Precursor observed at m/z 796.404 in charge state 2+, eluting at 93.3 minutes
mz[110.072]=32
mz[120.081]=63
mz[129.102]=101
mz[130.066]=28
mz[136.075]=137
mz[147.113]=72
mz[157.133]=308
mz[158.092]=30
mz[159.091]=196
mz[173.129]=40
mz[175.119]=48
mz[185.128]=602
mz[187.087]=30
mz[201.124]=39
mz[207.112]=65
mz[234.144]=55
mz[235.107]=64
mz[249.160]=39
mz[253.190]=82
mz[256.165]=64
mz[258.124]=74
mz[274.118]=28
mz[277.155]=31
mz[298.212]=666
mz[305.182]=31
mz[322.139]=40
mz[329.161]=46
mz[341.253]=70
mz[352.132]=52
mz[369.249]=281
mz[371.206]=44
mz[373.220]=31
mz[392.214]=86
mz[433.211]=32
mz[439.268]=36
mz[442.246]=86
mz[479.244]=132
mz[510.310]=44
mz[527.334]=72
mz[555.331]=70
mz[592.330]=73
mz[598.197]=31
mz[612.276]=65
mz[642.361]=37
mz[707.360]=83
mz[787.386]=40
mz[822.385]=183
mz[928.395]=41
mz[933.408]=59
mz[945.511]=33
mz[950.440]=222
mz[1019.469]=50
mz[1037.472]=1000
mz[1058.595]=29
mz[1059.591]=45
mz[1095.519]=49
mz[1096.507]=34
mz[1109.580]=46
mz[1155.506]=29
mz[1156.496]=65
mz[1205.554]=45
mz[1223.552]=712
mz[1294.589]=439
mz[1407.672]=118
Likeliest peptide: ALLAWSQDDLSSASK 0.99
Formula: C69H110N18O25
Monoisotopic mass: 1590.7890 Da
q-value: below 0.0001
Precursor neutral mass: 1590.793 Da
Order taken from the database: A1-L2
Explained peaks:
mz,ion
147.113,y(1)
234.144,y(2)
305.182,y(3)
392.214,y(4)
479.244,y(5)
592.330,y(6)
707.360,y(7)
822.385,y(8)
950.440,y(9)
1037.472,y(10)
1223.552,y(11)
612.276,y(11)^2+
1294.589,y(12)
1407.672,y(13)
185.128,b(2)
298.212,b(3)
369.249,b(4)
555.331,b(5)
642.361,b(6)
129.102,y(1)-18
933.408,y(9)-17
1019.469,y(10)-18
157.133,a(2)
341.253,a(4)
527.334,a(5)
173.129,int LS-28
201.124,int LS
258.124,int AW
274.118,int WS
371.206,int LAW
159.091,Imm-W

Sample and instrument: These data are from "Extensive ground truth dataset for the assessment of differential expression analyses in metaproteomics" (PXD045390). The enzyme used for digestion was trypsin. Instrument = Orbitrap Exploris 480; fragmentation = HCD.